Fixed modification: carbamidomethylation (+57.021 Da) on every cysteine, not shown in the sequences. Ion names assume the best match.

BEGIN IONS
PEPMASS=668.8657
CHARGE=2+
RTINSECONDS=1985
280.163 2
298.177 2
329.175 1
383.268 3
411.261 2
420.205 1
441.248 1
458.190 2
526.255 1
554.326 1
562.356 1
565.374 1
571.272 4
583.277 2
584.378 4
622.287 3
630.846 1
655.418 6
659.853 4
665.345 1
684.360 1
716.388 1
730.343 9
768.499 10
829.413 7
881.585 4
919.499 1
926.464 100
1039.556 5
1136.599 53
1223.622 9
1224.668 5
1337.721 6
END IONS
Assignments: 420.205 y4 | 583.277 y5 | 730.343 y6 | 829.413 y7 | 926.464 y8 | 1039.556 y9 | 1136.599 y10 | 1223.622 y11 | 298.177 b3 | 411.261 b4 | 280.163 b3-H2O | 383.268 a4 | 659.853 precursor-H2O++ | 622.287 internal-PVFYD
Rank 1: LSPLPVFYDASK
Conf.: very high
Alternatives: none found
PTMs: none | Formula: C64H97N13O18 | Calculated mass: 1335.7075 Da | Precursor mass error: +7.0 ppm | Explained intensity: 79% | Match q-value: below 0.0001 | Order not shown by the fragments: D9-K12

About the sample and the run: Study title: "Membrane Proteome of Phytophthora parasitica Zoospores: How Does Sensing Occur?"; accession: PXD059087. Biological source: Phytophthora nicotianae. The sample: material: zoospore flagella membrane fraction; time: zoospore stage; medium: V8 liquid medium, then 2% water agar for 7 days, zoospores released in water; extract: membrane-enriched (Mem-PER), SDS-PAGE gel band in-gel tryptic digest. Peptides were produced with trypsin as the protease. Instrument = timsTOF Pro.